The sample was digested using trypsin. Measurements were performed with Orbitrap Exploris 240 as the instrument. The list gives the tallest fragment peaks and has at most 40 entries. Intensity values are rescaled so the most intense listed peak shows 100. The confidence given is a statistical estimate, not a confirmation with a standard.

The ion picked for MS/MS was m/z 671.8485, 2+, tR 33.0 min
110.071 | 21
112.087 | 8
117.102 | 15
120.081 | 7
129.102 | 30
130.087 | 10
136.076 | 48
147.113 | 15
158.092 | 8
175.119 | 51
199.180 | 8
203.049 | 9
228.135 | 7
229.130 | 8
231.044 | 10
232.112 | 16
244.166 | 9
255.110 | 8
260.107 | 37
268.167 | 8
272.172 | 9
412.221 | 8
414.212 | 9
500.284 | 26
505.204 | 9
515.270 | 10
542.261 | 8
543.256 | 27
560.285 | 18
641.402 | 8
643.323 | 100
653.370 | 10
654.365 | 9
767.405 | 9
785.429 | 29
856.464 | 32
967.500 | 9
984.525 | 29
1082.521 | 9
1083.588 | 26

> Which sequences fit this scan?
1. VC[Carbamidomethyl]VQAGGQLASPR, 0.99

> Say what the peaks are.
y1+	175.12
b2+	260.11
y9+	856.46
y8+	785.43
y10+	984.53
y11+	1083.59
a2+	232.11
y6-H2O+	653.37
y2+	272.17
y10-NH3+	967.50
y1-NH3+	158.09
R-NH3 immonium	112.09

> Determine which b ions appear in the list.
b2.

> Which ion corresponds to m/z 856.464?
m/z 856.464 is due to y9+, that is, the last 9 residues (AGGQLASPR), charge 1+.

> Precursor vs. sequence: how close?
With a calculated m/z of 671.8484, the error comes to +0.1 ppm.